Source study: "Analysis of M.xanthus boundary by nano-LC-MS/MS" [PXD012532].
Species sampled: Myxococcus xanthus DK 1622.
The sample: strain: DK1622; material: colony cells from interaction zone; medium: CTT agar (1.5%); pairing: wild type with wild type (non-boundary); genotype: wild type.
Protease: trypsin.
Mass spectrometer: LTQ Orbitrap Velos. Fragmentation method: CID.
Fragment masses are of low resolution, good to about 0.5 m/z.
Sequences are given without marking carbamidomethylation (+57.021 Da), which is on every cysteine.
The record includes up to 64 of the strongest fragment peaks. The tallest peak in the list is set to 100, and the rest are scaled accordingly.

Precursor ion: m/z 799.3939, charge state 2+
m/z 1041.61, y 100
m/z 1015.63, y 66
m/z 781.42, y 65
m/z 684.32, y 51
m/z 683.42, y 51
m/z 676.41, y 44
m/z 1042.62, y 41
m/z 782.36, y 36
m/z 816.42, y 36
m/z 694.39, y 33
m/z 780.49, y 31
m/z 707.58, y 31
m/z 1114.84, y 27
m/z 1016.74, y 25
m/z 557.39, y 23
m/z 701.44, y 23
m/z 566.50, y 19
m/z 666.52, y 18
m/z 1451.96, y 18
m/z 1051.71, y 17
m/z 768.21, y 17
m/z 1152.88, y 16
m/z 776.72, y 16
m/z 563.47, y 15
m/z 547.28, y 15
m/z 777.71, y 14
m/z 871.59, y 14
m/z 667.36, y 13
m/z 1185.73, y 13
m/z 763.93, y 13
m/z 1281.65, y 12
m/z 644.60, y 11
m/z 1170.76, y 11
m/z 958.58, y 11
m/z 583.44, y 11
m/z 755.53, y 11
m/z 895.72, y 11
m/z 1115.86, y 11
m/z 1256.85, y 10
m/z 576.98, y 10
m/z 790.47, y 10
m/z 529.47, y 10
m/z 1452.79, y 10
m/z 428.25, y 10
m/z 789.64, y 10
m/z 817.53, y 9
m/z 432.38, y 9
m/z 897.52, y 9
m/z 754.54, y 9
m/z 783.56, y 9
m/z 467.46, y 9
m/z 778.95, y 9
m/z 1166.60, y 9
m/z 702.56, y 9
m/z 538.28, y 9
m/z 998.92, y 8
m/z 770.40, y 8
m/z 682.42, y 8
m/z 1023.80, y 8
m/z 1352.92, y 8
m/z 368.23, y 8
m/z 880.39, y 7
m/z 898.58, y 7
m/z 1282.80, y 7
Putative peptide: ALGWEPKPGDDDAVK 0.99
Theoretical neutral mass: 1596.7784 Da
Error: -3.2 ppm
Share of listed intensity explained: 33%
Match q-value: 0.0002
Protein match: Aminopeptidase (MXAN_1197, Q1DD17)
Taxon: Myxococcus xanthus
Observed mass: 1596.773 Da
Peak annotations: {"y4": 432.38, "y5": 547.28, "y8": 816.42, "y10": 1041.61, "y11": 1170.76, "y13(2+)": 707.58, "y14(2+)": 763.93, "b4": 428.25, "b5": 557.39, "b10": 1051.71, "b11": 1166.60, "b12": 1281.65, "b13": 1352.92, "y7-18": 701.44, "a5 or y5-18": 529.47, "parent-18(2+)": 790.47, "y7-18 M+1": 702.56, "y8 M+1": 817.53, "y10 M+1": 1042.62, "b12 M+1": 1282.80}